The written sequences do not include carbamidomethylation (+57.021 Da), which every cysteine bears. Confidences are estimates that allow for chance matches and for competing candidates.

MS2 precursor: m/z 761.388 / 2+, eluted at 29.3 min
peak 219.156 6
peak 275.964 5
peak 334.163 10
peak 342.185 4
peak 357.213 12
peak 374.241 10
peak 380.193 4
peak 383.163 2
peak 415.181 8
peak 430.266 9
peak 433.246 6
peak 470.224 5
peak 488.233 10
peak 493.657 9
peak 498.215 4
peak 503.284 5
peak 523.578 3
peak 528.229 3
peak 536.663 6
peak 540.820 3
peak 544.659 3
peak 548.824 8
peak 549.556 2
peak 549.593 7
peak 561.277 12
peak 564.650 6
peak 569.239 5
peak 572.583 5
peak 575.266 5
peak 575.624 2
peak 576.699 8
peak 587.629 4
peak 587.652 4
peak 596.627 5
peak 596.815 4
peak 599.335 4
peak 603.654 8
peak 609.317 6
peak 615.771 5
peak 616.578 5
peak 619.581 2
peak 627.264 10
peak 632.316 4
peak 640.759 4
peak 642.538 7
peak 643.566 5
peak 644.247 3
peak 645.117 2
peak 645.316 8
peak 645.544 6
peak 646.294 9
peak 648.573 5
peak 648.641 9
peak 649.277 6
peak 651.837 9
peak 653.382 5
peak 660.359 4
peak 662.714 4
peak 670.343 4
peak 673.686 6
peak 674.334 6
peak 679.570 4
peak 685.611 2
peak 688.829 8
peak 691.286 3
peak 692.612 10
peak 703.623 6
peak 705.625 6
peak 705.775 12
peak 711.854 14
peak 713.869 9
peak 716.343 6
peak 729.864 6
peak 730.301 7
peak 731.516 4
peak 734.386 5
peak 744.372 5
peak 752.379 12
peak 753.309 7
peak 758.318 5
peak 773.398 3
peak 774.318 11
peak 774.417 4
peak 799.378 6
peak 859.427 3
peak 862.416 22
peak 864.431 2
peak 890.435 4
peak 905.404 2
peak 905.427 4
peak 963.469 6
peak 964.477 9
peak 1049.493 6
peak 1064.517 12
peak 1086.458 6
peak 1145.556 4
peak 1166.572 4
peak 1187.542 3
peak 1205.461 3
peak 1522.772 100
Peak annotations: 374.241 is y3, 503.284 is y4, 632.316 is y5, 862.416 is y7, 963.469 is y8, 1064.517 is y9, 711.854 is y12^2+, 357.213 is b3, 660.359 is b6, 890.435 is b8, 716.343 is y6-NH3, 752.379 is p-H2O^2+
Proposed peptide: VKETTTETEELNK, 0.99
PTMs: none
Molecular formula: C63H108N16O27
Theoretical neutral mass: 1520.7570 Da
Matched intensity: 16%
From protein: Heat shock protein 90 homolog (swo1, P41887)
Residues: 255-267
Protein's organism: Schizosaccharomyces pombe
Order not shown by the fragments: K2-E3, E7-T8, L11-K13

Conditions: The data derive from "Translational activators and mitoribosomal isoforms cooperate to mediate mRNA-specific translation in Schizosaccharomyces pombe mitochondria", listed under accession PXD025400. Source organism: Schizosaccharomyces pombe 927. Enzyme: trypsin. Acquisition instrument: timsTOF Pro.